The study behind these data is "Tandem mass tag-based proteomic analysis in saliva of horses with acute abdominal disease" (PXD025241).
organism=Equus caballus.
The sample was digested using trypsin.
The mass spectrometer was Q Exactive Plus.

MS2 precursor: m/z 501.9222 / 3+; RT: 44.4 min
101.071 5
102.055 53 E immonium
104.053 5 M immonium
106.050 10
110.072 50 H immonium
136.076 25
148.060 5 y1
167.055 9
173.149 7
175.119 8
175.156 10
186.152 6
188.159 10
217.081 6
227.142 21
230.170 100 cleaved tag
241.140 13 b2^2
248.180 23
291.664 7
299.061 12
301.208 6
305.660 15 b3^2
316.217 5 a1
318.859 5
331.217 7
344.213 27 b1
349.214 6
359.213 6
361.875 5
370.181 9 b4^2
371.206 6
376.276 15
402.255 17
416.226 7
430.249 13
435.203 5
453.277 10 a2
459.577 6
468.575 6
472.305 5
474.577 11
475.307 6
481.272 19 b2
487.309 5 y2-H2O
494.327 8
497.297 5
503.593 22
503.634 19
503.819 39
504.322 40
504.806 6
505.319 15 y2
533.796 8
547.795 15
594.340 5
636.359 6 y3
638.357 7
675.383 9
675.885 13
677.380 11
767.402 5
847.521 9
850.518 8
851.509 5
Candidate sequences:
1) [TMT6plex]-NHEEEMK[TMT6plex]E (secure)
Modified residues: a TMT 6/10/11-plex tag on the N-terminus and a TMT 6/10/11-plex tag on K7
Error: +0.5 ppm
Explained intensity: 39%
Precursor neutral mass: 1502.745 Da
Residues the ladder does not order: none